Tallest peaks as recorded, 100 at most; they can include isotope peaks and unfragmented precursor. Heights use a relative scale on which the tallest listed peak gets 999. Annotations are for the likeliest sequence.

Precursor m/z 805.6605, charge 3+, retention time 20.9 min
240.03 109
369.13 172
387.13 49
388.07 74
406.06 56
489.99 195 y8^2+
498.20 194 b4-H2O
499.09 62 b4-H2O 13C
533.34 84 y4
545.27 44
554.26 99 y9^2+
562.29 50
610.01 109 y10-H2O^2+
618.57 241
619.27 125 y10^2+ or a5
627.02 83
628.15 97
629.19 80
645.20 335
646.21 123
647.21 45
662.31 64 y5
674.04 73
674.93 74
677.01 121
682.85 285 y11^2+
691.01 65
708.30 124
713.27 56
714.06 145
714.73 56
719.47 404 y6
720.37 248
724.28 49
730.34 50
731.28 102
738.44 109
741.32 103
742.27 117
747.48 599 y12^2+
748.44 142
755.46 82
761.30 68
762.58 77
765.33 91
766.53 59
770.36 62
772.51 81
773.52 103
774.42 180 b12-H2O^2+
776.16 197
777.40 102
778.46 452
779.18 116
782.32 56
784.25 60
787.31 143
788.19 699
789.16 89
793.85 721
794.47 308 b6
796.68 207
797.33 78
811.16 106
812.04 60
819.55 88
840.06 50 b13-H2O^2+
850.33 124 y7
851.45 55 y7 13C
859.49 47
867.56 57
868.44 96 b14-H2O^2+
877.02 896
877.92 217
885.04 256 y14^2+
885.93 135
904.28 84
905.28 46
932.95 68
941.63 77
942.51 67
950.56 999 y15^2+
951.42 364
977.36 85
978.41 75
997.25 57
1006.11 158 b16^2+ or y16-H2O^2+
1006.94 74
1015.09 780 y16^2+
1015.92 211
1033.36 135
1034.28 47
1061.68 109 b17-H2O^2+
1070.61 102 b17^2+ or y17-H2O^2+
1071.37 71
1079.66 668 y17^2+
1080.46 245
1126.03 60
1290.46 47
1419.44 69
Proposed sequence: EQEEMM[+15.9949]QEQEEKMGEQEEK
Match confidence: likely
Other candidates: EQEEM[+15.9949]MQEQEEKMGEQEEK (long shot)
Localization is not certain.

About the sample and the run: Synthetic tryptic peptides representing human proteins were made in pools of about 1,000 peptides and measured by LC-MS/MS. Runs differ by peptide pool and by fragmentation method (HCD, CID, ETD, EThCD), to build a spectral library for deep-learning spectrum prediction. Conditions of this sample: run type: standard; material: synthetic tryptic peptide pool. Mass spectrometer Orbitrap Fusion ETD, fragmentation CID. The fragment scans are low resolution (about ±0.5 m/z). Sample: chemically synthesised peptides.